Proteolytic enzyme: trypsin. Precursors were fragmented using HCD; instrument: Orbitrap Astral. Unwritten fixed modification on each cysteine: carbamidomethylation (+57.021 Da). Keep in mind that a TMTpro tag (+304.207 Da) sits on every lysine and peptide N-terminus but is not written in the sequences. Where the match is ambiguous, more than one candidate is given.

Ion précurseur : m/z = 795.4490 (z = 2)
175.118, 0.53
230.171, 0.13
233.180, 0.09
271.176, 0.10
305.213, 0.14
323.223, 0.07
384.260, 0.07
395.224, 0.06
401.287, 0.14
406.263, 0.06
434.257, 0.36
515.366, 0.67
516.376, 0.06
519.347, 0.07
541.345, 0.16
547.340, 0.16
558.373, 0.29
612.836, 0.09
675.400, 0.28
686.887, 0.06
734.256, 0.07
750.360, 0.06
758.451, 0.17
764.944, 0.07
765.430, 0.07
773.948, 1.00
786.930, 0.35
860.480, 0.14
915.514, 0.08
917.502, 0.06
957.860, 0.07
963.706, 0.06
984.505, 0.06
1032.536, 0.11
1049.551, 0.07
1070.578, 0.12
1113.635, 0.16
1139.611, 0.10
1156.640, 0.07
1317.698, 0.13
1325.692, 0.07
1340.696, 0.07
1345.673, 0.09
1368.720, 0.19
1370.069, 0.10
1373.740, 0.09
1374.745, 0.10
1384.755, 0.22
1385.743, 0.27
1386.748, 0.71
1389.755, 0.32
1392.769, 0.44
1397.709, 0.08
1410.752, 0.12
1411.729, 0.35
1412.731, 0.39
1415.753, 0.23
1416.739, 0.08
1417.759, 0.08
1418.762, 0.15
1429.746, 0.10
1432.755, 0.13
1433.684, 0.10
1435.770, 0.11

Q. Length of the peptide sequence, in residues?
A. A total of 10 residues.

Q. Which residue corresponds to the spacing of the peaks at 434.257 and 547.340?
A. Observed 113.083, residue mass 113.084, matched to leucine or isoleucine (L/I).

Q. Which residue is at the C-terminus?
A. That is arginine (R).

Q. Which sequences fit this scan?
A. ELQRENDLLR (95%)

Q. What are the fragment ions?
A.
m/z 175.12: y1
m/z 434.26: b1
m/z 786.93: precursor-17^2
m/z 675.40: b3
m/z 547.34: b2
m/z 401.29: y3
m/z 305.21: cleaved tag
m/z 271.18: y2-17
m/z 1139.61: y9-17
m/z 1156.64: y9
m/z 519.35: a2
m/z 384.26: y3-17
m/z 406.26: a1

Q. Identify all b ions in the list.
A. b1, b2 and b3.

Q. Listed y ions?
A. y1, y3 and y9.

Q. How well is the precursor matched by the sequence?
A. With a calculated m/z of 795.4502, the error comes to -1.5 ppm.

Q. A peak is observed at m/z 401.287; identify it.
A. The signal at m/z 401.287 corresponds to y3, namely the last 3 residues (LLR), charge 1+.